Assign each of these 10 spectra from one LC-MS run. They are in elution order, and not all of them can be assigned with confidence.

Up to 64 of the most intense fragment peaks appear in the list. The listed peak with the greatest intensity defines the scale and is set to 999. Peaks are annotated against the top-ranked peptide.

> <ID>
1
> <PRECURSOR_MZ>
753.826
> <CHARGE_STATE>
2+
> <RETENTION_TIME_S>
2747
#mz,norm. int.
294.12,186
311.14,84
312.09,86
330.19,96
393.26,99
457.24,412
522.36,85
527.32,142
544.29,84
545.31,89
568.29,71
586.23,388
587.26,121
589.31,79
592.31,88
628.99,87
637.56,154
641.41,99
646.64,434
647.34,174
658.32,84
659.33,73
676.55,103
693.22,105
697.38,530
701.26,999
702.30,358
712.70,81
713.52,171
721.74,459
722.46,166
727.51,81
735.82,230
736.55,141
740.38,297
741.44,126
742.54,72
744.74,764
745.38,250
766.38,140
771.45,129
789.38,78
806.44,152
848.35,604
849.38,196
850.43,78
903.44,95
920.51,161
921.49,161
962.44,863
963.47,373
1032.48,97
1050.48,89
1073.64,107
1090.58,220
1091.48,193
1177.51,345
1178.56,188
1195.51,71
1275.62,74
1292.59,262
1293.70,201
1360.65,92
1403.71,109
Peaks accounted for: 294.12 (y2), 312.09 (b3-H2O), 330.19 (b3), 457.24 (y3), 527.32 (b5-H2O), 545.31 (b5), 568.29 (y4-H2O), 586.23 (y4), 587.26 (y4 M+1), 589.31 (y9²⁺), 641.41 (b6-H2O), 646.64 (y10²⁺), 659.33 (b6), 697.38 (y11²⁺), 701.26 (y5), 702.30 (y5 M+1), 744.74 (precursor-H2O²⁺), 789.38 (b7-NH3), 806.44 (b7), 848.35 (y6), 849.38 (y6 M+1), 903.44 (b8-H2O), 962.44 (y7), 963.47 (y7 M+1), 1032.48 (b9-H2O), 1050.48 (b9), 1090.58 (y8), 1091.48 (y8 M+1), 1177.51 (y9), 1178.56 (y9 M+1), 1195.51 (b10-H2O), 1275.62 (y10-NH3), 1292.59 (y10), 1293.70 (y10 M+1), 1360.65 (b11)
Sequence: LTN[+0.9840]SQNFDEYM[+15.9949]K
Chance of being right: 75%
Other candidates: LTNSQN[+0.9840]FDEYM[+15.9949]K, probability 15%; LTNSQ[+0.9840]NFDEYM[+15.9949]K, probability 5%
Species: Homo sapiens
Observed mass: 1505.637 Da

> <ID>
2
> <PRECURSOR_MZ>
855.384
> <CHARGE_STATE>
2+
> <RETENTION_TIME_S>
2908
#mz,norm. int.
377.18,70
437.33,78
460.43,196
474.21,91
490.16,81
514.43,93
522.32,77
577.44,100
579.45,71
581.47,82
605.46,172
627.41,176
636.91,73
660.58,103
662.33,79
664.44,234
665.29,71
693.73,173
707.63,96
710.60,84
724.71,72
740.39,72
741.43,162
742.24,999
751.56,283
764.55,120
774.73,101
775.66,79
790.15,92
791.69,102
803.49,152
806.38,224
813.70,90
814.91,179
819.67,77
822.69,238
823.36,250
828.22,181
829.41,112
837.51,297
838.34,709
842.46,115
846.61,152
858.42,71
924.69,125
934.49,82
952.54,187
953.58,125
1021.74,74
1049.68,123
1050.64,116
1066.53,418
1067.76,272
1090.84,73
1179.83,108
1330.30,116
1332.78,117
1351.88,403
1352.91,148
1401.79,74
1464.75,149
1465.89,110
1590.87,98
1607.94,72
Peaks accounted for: 460.43 (y4), 474.21 (b4), 514.43 (b5-NH3), 627.41 (b6-NH3), 664.44 (y6), 665.29 (y6 M+1), 740.39 (b7-H2O), 741.43 (b7-NH3), 742.24 (y14²⁺), 751.56 (y7), 838.34 (y8), 846.61 (precursor-H2O²⁺), 934.49 (y9-H2O), 952.54 (y9), 953.58 (y9 M+1), 1066.53 (y10), 1179.83 (y11), 1332.78 (b13-NH3), 1351.88 (y13), 1352.91 (y13 M+1), 1464.75 (b14), 1465.89 (b14 M+1)
Sequence: INMN[+0.9840]GINNSSGM[+15.9949]VDAR
Chance of being right: 80%
Other candidates: IN[+0.9840]MNGINNSSGM[+15.9949]VDAR, probability 15%
Species: Homo sapiens
Observed mass: 1708.753 Da

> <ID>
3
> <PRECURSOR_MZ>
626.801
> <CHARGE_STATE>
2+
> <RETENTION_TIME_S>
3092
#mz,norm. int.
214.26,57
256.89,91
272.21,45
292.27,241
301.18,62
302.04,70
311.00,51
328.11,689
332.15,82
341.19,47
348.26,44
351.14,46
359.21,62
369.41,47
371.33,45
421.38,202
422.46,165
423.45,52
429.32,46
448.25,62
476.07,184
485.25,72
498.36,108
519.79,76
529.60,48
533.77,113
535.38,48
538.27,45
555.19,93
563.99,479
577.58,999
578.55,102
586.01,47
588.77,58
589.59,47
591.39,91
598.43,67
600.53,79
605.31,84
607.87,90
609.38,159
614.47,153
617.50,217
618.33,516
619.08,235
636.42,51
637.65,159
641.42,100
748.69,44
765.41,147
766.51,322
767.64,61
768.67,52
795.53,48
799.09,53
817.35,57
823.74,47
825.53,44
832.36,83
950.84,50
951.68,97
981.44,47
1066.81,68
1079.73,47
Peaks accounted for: 341.19 (b3-H2O), 359.21 (b3), 421.38 (y3), 533.77 (y9²⁺), 598.43 (b5-H2O), 637.65 (y5), 766.51 (y6), 767.64 (y6 M+1), 832.36 (b7), 951.68 (y8), 1066.81 (y9)
Sequence: WDGKETN[+0.9840]FVR
Chance of being right: 65%
Other candidates: other, probability 35%
Observed mass: 1251.587 Da

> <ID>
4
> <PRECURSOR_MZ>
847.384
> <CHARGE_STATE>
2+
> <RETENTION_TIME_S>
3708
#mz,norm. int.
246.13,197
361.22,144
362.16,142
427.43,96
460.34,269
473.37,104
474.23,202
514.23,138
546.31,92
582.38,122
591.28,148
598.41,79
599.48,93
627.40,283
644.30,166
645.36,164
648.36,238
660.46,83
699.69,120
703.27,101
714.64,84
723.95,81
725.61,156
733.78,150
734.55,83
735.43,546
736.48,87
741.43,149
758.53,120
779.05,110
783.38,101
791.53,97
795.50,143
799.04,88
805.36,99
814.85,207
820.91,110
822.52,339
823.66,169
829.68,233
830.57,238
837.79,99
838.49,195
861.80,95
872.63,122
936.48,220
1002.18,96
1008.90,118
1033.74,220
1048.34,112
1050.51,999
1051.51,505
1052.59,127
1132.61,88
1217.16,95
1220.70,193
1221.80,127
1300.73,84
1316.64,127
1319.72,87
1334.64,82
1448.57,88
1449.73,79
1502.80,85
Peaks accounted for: 246.13 (y2), 361.22 (y3), 460.34 (y4), 474.23 (b4), 514.23 (b5-NH3), 582.38 (y11²⁺), 591.28 (y5), 627.40 (b6-NH3), 644.30 (b6), 648.36 (y6), 735.43 (y7), 736.48 (y7 M+1), 741.43 (b7-NH3), 758.53 (b7), 805.36 (y8-NH3), 822.52 (y8), 823.66 (y8 M+1), 838.49 (precursor-H2O²⁺), 936.48 (y9), 1050.51 (y10), 1051.51 (y10 M+1), 1220.70 (y12), 1221.80 (y12 M+1), 1316.64 (b13-NH3), 1448.57 (b14)
Sequence: INMN[+0.9840]GINNSSGMVDAR
Chance of being right: 75%
Other candidates: IN[+0.9840]MNGINNSSGMVDAR, probability 20%
Species: Homo sapiens
Observed mass: 1692.753 Da

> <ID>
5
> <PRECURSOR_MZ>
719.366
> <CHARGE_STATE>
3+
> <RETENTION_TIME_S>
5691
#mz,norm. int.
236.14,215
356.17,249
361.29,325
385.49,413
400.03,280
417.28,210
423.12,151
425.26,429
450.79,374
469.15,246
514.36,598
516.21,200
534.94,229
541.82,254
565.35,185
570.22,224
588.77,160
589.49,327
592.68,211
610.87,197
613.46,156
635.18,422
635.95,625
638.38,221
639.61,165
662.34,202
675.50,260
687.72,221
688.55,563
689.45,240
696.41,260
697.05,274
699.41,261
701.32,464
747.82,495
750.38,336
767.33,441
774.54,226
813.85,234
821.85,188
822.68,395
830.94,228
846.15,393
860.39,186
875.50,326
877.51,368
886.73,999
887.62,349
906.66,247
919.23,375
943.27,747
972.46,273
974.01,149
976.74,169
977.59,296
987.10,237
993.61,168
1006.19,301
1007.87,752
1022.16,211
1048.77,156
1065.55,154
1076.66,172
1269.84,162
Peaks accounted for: 361.29 (y3), 514.36 (b5), 589.49 (y5), 635.18 (b11²⁺), 688.55 (y6), 689.45 (y6 M+1), 774.54 (b7), 886.73 (y15²⁺), 943.27 (y16²⁺), 1007.87 (y17²⁺), 1269.84 (y11)
Sequence: AAELEMELN[+0.9840]EHSLVIDTLK
Chance of being right: 85%
Other candidates: other, probability 15%
Mods: deamidation on N9
Theoretical neutral mass: 2155.0719 Da
Species: Homo sapiens
Observed mass: 2155.076 Da
Residues the ladder does not order: M6-E7, N9-H11, S12-L13, I15-D16, T17-K19

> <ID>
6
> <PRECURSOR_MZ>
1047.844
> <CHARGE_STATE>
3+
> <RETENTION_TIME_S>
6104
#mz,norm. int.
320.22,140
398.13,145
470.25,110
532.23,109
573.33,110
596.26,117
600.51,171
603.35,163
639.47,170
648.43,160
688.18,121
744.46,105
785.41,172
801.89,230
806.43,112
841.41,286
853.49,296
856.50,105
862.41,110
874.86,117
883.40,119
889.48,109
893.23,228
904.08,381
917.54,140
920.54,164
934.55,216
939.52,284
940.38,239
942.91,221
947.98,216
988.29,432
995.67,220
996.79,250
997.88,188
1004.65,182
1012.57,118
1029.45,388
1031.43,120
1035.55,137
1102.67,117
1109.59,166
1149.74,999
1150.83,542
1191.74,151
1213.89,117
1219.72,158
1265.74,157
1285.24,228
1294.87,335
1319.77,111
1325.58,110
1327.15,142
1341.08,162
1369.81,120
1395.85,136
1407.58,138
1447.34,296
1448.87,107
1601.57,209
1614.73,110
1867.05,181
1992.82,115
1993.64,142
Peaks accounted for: 470.25 (y9²⁺), 841.41 (b15²⁺), 874.86 (y17²⁺), 939.52 (y9), 996.79 (y19²⁺ or b18²⁺), 1035.55 (b9), 1149.74 (y11), 1150.83 (y11 M+1), 1992.82 (b18), 1993.64 (b18 M+1)
Sequence: KTM[+15.9949]LEDLGMDDEGDDDPVPLPNVNAAILK
Chance of being right: 20%
Other candidates: KTMLEDLGM[+15.9949]DDEGDDDPVPLPNVNAAILK, probability 20%; other, probability 60%
Observed mass: 3140.510 Da

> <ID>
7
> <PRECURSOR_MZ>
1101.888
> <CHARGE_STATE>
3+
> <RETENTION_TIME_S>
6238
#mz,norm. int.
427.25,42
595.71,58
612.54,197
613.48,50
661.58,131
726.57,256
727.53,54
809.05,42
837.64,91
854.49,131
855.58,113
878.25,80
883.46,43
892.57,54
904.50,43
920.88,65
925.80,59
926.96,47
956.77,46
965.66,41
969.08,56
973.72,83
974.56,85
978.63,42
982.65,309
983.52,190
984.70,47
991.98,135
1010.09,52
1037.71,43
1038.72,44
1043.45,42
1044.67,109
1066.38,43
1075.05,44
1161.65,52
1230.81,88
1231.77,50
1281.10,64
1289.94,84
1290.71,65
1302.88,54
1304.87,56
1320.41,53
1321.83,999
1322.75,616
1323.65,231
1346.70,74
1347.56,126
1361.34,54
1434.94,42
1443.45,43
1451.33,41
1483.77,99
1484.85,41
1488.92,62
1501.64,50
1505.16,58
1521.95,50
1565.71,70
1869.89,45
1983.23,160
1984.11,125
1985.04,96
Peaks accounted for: 612.54 (y5), 613.48 (y5 M+1), 661.58 (y11²⁺), 726.57 (y6), 727.53 (y6 M+1), 837.64 (y7-NH3), 854.49 (y7), 965.66 (y8-NH3), 982.65 (y8), 983.52 (y8 M+1), 991.98 (b18²⁺), 1037.71 (y17²⁺), 1044.67 (b10), 1161.65 (b21²⁺), 1230.81 (b12 or y21²⁺), 1289.94 (b23²⁺), 1302.88 (y23²⁺), 1304.87 (y11-NH3), 1321.83 (y11), 1322.75 (y11 M+1), 1346.70 (b24²⁺), 1434.94 (y12), 1488.92 (b14), 1501.64 (b27²⁺), 1521.95 (y13), 1869.89 (b17), 1983.23 (b18), 1984.11 (b18 M+1)
Sequence: KLDLDN[+0.9840]SGSLSVEEFM[+15.9949]SLPELQQNPLVQR
Chance of being right: 80%
Other candidates: other, probability 20%
Observed mass: 3302.642 Da

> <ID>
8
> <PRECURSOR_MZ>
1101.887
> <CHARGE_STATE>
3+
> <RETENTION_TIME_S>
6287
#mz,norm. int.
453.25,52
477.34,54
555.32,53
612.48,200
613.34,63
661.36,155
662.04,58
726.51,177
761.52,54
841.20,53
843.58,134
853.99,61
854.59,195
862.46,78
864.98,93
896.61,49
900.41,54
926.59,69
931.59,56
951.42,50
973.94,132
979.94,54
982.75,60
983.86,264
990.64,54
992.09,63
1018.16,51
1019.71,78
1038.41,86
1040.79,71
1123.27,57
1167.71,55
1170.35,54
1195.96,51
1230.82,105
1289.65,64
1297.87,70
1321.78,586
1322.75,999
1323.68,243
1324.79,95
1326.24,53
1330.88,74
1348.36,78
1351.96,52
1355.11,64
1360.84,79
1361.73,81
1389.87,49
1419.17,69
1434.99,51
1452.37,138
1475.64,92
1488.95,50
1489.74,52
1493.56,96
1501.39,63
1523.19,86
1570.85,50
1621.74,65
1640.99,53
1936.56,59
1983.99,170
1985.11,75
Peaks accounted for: 612.48 (y5), 613.34 (y5 M+1), 661.36 (y11²⁺), 726.51 (y6), 761.52 (y13²⁺), 854.59 (y7), 926.59 (b17-H2O²⁺), 931.59 (b9), 982.75 (y8), 992.09 (b18²⁺), 1040.79 (b19²⁺), 1230.82 (y21²⁺ or b12), 1289.65 (b23²⁺), 1321.78 (y11), 1434.99 (y12), 1501.39 (b27²⁺), 1523.19 (y27-H2O²⁺ or y27-NH3²⁺)
Sequence: KLDLDN[+0.9840]SGSLSVEEFM[+15.9949]SLPELQQNPLVQR
Chance of being right: 85%
Other candidates: other, probability 15%
Mods: deamidation on N6 and oxidation on M16
Theoretical neutral mass: 3302.6340 Da
Species: Homo sapiens
Observed mass: 3302.639 Da
Residues the ladder does not order: K1-S9, L10-M16, E20-L21, P25-V27, Q28-R29

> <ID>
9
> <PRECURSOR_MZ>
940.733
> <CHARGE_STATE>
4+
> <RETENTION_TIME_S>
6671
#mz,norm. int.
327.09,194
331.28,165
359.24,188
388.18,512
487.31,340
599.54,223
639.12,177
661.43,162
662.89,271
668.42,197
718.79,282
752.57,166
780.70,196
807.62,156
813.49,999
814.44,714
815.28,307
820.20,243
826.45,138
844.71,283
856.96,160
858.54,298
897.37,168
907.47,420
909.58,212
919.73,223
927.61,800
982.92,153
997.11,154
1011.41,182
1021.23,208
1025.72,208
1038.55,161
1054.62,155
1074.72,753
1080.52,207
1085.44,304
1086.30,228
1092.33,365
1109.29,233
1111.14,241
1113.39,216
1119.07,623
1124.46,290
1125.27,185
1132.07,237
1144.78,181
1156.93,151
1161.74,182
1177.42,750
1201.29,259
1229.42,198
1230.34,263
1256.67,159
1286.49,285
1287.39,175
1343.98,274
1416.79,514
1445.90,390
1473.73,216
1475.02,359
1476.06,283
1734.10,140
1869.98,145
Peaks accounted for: 331.28 (y3), 388.18 (y4), 487.31 (y5), 599.54 (b5), 668.42 (a6), 780.70 (b14²⁺), 813.49 (y8), 909.58 (y9-H2O), 927.61 (y9), 982.92 (b26³⁺), 1074.72 (y10), 1229.42 (b22²⁺), 1286.49 (b23²⁺), 1416.79 (b25²⁺), 1473.73 (b26²⁺)
Sequence: RLNSKPQDLTDAYGPPSNFLEIDIFNPQTVGVGR picked at isotope +1
Chance of being right: 80%
Other candidates: other, probability 20%
Observed mass: 3758.903 Da (M+1 peak)

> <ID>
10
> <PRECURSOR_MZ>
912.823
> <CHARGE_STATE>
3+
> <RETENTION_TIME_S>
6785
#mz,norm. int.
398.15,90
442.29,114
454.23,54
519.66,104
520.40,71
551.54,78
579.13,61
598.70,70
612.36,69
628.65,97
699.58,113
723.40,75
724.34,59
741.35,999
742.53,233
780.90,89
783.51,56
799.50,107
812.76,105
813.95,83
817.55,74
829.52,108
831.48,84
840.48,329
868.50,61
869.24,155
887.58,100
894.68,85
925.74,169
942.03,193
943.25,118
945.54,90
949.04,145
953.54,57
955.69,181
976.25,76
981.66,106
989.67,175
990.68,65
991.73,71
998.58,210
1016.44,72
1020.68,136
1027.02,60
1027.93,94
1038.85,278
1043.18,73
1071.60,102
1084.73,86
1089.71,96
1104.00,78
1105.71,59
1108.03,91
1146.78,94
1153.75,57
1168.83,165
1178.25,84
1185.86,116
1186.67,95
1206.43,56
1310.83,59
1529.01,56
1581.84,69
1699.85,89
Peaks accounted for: 699.58 (b6), 723.40 (y8-H2O), 741.35 (y8), 742.53 (y8 M+1), 783.51 (y16-H2O²⁺), 812.76 (b7), 840.48 (y9), 925.74 (b8), 949.04 (b17²⁺), 953.54 (y10), 989.67 (b18-H2O²⁺), 998.58 (b18²⁺), 1020.68 (b9-H2O), 1038.85 (b9), 1084.73 (y11), 1153.75 (b10), 1168.83 (b22²⁺), 1185.86 (y12), 1186.67 (y12 M+1)
Sequence: ITKLDQILLN[+0.9840]GNNITMLVPGGEGPEV
Chance of being right: 80%
Other candidates: other, probability 20%
Observed mass: 2735.447 Da

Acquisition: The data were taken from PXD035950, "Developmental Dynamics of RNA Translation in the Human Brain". Sample organism: Homo sapiens. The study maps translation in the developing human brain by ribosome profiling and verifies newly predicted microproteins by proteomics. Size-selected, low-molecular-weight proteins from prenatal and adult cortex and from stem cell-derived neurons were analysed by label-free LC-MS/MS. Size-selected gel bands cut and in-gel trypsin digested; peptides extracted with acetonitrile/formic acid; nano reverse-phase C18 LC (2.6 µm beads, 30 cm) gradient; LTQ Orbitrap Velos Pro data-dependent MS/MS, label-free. The sample: material: cerebral cortex; time: prenatal. Proteolysis: trypsin. The mass spectrometer used was LTQ Orbitrap Velos, with CID as the fragmentation method. Fragment masses are of low resolution, good to about 0.5 m/z.